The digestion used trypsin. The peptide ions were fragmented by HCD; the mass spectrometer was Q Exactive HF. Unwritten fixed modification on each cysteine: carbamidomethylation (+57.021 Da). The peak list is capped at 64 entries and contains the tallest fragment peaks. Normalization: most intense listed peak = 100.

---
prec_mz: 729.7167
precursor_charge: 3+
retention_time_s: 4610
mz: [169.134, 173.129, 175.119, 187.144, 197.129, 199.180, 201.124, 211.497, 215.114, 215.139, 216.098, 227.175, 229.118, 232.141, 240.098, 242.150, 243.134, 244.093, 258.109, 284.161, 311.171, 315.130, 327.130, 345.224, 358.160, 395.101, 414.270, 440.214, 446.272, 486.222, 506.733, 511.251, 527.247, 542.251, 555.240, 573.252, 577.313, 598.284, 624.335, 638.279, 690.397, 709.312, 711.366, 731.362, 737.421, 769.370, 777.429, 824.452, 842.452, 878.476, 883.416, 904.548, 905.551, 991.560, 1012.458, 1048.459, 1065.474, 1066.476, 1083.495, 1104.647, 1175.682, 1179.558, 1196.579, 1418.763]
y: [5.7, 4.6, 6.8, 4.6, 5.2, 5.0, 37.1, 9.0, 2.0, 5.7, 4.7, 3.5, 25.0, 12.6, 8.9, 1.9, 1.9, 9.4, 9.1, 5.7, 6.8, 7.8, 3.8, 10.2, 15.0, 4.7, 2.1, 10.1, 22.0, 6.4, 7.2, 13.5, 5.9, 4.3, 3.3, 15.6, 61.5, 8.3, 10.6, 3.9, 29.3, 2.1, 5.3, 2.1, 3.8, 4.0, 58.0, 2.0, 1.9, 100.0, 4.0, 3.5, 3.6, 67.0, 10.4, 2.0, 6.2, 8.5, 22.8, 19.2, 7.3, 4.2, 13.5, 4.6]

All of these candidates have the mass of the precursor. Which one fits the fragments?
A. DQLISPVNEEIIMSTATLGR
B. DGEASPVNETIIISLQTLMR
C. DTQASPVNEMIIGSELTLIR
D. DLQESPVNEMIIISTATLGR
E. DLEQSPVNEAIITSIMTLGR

Choice E, DLEQSPVNEAIITSIMTLGR.

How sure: secure, 99%
Peaks accounted for: [(175.119, "y1"), (232.141, "y2"), (345.224, "y3"), (446.272, "y4"), (577.313, "y5"), (690.397, "y6"), (777.429, "y7"), (878.476, "y8"), (991.560, "y9"), (1104.647, "y10"), (1175.682, "y11"), (1418.763, "y13"), (229.118, "b2"), (358.160, "b3"), (486.222, "b4"), (573.252, "b5"), (769.370, "b7"), (883.416, "b8"), (1012.458, "b9"), (1083.495, "b10"), (1196.579, "b11"), (215.114, "y2-NH3"), (842.452, "y16-H2O++"), (555.240, "b5-H2O"), (1066.476, "b10-NH3"), (1179.558, "b11-NH3"), (201.124, "a2"), (169.134, "PV-CO internal"), (187.144, "IT-CO internal"), (197.129, "PV internal"), (199.180, "II-CO internal"), (215.139, "IT internal"), (216.098, "QS internal"), (227.175, "II internal"), (240.098, "EQ-H2O internal"), (243.134, "LE internal"), (244.093, "NE internal"), (258.109, "EQ internal"), (284.161, "SPV internal"), (311.171, "PVN internal"), (315.130, "NEA internal"), (440.214, "PVNE internal"), (511.251, "PVNEA internal"), (624.335, "PVNEAI internal")]